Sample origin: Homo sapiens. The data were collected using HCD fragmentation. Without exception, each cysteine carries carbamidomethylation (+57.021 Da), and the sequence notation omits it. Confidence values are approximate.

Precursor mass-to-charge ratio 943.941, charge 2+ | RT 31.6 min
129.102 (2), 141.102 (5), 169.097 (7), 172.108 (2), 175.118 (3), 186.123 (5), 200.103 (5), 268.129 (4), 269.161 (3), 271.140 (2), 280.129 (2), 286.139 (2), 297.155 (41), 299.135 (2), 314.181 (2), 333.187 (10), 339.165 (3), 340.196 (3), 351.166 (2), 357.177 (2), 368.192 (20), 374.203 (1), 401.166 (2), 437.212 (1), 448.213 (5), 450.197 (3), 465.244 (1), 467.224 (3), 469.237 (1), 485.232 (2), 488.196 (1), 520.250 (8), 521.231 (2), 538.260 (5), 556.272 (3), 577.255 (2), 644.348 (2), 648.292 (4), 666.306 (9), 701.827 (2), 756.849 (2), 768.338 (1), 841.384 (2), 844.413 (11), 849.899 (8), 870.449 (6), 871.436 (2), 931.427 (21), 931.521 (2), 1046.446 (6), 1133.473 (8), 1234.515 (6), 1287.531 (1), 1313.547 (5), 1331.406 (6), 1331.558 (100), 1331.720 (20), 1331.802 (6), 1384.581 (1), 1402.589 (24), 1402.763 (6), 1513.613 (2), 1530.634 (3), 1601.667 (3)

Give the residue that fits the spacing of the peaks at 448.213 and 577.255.
The separation is 129.042, consistent with glutamate (E) at residue mass 129.043.

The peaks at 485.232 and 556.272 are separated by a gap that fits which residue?
Peak-to-peak difference 71.040; matches alanine (A), residue mass 71.037.

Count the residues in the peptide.
19 residues.

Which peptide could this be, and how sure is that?
STPAQAPTSDSPVAEDASR
Estimated confidence: 0.99
Runners-up: n/a

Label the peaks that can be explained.
y1: 175.118
y3: 333.187
y4: 448.213
y5: 577.255
y6: 648.292
y8: 844.413
y13^2: 666.306
y14^2: 701.827
y17^2: 849.899
b3: 286.139
b4: 357.177
b5: 485.232
b6: 556.272
y15-H2O^2: 756.849
y17-NH3^2: 841.384
b3-H2O: 268.129
b4-H2O: 339.165
b5-H2O: 467.224
b6-H2O: 538.260

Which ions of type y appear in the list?
y1, y3, y4, y5, y6, y8, y13, y14 and y17.

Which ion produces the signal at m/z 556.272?
That's b6 at m/z 556.272, in other words the first 6 residues (STPAQA), charge 1+.